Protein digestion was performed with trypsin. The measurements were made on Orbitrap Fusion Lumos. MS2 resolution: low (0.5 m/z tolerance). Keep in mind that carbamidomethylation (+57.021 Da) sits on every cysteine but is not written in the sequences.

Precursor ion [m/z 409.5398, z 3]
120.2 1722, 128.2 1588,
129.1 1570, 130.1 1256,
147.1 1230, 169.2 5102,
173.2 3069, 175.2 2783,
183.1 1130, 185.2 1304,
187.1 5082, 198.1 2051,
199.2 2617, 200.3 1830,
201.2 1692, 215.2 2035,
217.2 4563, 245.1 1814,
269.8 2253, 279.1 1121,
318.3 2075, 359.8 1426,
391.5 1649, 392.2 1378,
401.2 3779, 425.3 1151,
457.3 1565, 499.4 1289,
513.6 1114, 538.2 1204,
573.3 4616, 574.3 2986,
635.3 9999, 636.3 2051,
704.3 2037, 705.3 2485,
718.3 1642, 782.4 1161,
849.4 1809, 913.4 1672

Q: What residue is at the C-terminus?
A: Arginine (R)

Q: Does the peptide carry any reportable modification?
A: Yes, it is modified: oxidation on M5.

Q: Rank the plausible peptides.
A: VTIMM(+15.99)PHPER
Match confidence: high

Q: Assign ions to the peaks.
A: 173.2 (a(2)) | 175.2 (y(1)) | 183.1 (b(2)-H2O) | 269.8 (y(4)++) | 318.3 (y(5)++) | 401.2 (y(3)) | 457.3 (y(7)++) | 538.2 (y(4)) | 635.3 (y(5)) | 636.3 (y(5) 13C) | 782.4 (y(6)) | 913.4 (y(7))

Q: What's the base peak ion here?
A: The peak at m/z 635.3 is assigned to y(5), which represents the last 5 residues (PHPER), charge 1+.

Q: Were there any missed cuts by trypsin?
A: Missed sites: 0.

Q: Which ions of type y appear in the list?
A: y1, y3, y4, y5, y6 and y7.

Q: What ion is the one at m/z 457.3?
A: That's y(7)++ at m/z 457.3, in other words the last 7 residues (MMPHPER), charge 2+.